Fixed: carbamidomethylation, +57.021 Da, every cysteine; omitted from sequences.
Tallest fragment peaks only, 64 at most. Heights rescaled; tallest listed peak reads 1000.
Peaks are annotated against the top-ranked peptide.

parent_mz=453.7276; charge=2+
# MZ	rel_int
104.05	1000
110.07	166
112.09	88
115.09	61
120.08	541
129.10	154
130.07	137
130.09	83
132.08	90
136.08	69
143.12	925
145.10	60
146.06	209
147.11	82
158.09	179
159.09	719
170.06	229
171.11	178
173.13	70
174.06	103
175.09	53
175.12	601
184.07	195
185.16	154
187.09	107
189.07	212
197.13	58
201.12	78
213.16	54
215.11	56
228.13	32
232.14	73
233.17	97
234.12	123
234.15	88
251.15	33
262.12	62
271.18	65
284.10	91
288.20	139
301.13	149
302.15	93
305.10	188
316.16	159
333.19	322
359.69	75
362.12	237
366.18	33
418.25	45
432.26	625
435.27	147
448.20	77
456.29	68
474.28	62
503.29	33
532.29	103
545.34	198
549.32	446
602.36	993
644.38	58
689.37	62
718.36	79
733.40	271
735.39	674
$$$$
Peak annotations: 175.12 y1 +R; 232.14 y2 +G; 333.19 y3 +T; 432.26 y4 +V; 545.34 y5 +L; 602.36 y6 +G; 733.40 y7 +M; 174.06 b1 +(ac)-M; 305.10 b2 +M; 362.12 b3 +G; 158.09 y1-NH3; 215.11 y2-NH3; 316.16 y3-NH3; 146.06 a1; 143.12 internal-GL-CO; 171.11 internal-GL; 173.13 internal-VT-CO; 185.16 internal-LV-CO; 189.07 internal-MG; 201.12 internal-VT; 213.16 internal-LV; 302.15 internal-MGL; 104.05 imm M; 112.09 imm R-NH3
Ranked matches:
1) (ac)-MMGLVTGR | 0.90
Formula: C37H67N11O11S2; Theoretical neutral mass: 905.4463 Da; Mass error: -6.2 ppm; Explained intensity: 56%; Cleavages seen: 7 of 7; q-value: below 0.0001; Source protein: Oxysterol-binding protein (NCU03258, Q7RW03); Taxon: Neurospora crassa; Neutral mass: 905.441 Da; Order taken from the database: none

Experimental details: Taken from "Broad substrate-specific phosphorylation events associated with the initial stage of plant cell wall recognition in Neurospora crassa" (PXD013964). Sampled organism(s): Neurospora crassa. Conditions of this sample: strain: FGSC 2489; genotype: wild type; medium: Vogel's salts, pre-grown on 2% sucrose; treatment: D-galacturonic acid + L-rhamnose; dose: 1 mM each; time: 2 minute. Enzymatic digestion was performed using trypsin. The instrument in this experiment was Q Exactive.